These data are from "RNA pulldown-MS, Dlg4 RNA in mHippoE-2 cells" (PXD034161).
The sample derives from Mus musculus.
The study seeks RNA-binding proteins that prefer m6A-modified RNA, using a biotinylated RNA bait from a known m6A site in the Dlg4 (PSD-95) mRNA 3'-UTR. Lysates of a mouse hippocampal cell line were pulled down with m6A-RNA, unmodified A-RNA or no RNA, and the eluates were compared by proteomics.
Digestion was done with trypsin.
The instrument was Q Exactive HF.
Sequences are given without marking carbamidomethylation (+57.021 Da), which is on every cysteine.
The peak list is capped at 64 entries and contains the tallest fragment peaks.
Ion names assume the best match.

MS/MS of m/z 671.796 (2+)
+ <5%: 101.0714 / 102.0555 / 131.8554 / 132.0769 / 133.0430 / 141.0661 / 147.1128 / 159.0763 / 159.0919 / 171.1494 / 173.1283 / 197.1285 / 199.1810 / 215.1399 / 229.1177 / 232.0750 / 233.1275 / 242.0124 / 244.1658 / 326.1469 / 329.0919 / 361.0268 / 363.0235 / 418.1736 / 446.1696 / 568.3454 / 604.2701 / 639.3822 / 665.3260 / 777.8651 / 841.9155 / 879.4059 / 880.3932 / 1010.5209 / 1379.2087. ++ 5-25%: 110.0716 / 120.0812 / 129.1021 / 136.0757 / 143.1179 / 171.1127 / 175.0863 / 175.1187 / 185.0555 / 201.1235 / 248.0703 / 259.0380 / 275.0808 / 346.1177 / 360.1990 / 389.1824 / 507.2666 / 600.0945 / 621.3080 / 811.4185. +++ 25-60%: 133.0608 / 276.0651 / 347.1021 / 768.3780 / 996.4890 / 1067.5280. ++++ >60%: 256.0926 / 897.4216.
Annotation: 175.12 y1 +R, 360.20 y3 +GQ, 507.27 y4 +F, 621.31 y5 +N, 768.38 y6 +F, 897.42 y7 +E, 996.49 y8 +V, 1067.53 y9 +A, 276.07 b2 +N[Deamidated]C, 347.10 b3 +A, 446.17 b4 +V, 879.41 y7-H2O, 880.39 y7-NH3, 259.04 b2-NH3, 329.09 b3-H2O, 248.07 a2, 418.17 a4, 143.12 internal AV-CO, 171.11 internal AV, 201.12 internal VE-CO, 229.12 internal VE, 232.08 internal CA, 101.07 imm. Q, 102.06 imm. E, 120.08 imm. F, 133.04 imm. C(cam)
Proposed peptide: N[Deamidated]CAVEFNFGQR, 0.99
Bonds covered: 8 of 10 | Neutral mass: 1341.577 Da | Residues the ladder does not order: N1-C2, G9-Q10